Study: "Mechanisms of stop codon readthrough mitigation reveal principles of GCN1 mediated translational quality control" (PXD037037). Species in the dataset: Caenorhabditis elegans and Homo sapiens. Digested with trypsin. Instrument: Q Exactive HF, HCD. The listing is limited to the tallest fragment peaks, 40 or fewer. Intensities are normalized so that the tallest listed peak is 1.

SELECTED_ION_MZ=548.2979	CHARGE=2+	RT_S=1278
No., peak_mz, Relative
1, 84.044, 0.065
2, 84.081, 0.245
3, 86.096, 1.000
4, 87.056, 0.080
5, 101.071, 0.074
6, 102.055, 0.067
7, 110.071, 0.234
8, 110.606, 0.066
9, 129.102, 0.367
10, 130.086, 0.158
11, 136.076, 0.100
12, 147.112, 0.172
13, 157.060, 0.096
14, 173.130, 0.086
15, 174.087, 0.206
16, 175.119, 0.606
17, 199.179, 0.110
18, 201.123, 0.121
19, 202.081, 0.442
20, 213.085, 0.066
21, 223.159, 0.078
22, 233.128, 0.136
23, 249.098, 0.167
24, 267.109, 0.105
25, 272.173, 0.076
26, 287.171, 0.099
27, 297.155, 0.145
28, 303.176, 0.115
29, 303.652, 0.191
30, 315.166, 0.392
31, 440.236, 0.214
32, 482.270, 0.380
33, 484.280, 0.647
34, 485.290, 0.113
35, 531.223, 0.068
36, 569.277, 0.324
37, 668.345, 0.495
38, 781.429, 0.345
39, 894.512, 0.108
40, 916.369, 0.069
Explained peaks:
84.04,imm(E-18)
86.10,imm(L/I)
87.06,a1
101.07,imm(Q)
102.06,imm(E)
110.07,imm(H)
173.13,internal-SL-28
174.09,a2
175.12,y1
201.12,internal-SL
202.08,b2
249.10,internal-EH-18
267.11,internal-EH
287.17,a3
297.16,b3-18
303.18,y2
315.17,b3
440.24,y3
482.27,y8-18^2
569.28,y4
668.35,y5
781.43,y6
894.51,y7
Proposed sequence: NSLLVEHQR
Estimated confidence: 0.99
Formula: C46H78N16O15
Calculated mass: 1094.5833 Da
Mass error: -1.8 ppm
Explained intensity: 68%
Bonds covered: 7 of 8
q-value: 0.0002
Protein: Zinc finger protein 189 (ZNF189, O75820)
Precursor neutral mass: 1094.581 Da
Stretches of unproven order: N1-S2